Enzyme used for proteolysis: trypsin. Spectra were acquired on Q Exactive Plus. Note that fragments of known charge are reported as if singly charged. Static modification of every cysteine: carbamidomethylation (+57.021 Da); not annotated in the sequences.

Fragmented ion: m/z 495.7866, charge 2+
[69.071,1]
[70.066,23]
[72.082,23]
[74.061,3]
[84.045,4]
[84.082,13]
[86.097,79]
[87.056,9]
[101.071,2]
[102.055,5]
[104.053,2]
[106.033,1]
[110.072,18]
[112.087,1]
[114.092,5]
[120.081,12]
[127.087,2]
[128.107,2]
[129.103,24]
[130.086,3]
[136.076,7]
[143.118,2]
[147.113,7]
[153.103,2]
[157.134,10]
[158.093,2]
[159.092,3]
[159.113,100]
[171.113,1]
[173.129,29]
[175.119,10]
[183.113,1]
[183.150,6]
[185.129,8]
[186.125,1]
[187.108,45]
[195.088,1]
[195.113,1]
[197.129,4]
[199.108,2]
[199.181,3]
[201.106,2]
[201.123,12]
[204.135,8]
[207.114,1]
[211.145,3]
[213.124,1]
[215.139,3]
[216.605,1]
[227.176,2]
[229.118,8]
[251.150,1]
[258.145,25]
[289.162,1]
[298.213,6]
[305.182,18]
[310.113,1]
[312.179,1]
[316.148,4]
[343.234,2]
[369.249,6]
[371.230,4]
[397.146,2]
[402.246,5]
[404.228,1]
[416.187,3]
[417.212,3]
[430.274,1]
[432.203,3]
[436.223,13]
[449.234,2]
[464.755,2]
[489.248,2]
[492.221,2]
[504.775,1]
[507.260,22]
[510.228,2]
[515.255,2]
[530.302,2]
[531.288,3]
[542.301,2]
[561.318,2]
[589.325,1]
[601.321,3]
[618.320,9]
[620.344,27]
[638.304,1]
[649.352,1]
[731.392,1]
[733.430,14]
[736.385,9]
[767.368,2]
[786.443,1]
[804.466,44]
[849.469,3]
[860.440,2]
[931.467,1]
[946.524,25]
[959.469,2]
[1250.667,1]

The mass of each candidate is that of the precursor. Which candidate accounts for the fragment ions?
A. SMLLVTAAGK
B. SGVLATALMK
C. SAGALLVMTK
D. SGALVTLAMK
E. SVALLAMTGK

Option E. Totals of matched b and y ions: 2 for A, 1 for B, 1 for C, 1 for D and 11 for E.

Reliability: 99%
Fragment annotation: 72.082 is Imm-V; 74.061 is Imm-T; 84.082 is Imm-K-17; 86.097 is Imm-L/I; 104.053 is Imm-M; 129.103 is y1-18; 130.086 is y1-17; 143.118 is internal VA-28; 147.113 is y1; 157.134 is internal AL-28; 159.113 is a2; 171.113 is internal VA; 185.129 is internal AL; 186.125 is y2-18; 187.108 is b2; 199.181 is internal LL-28; 204.135 is y2; 227.176 is internal LL; 258.145 is b3; 298.213 is internal ALL; 305.182 is y3; 343.234 is a4; 369.249 is internal ALLA; 371.230 is b4; 436.223 is y4; 489.248 is y5-18; 507.260 is y5; 620.344 is y6; 733.430 is y7; 804.466 is y8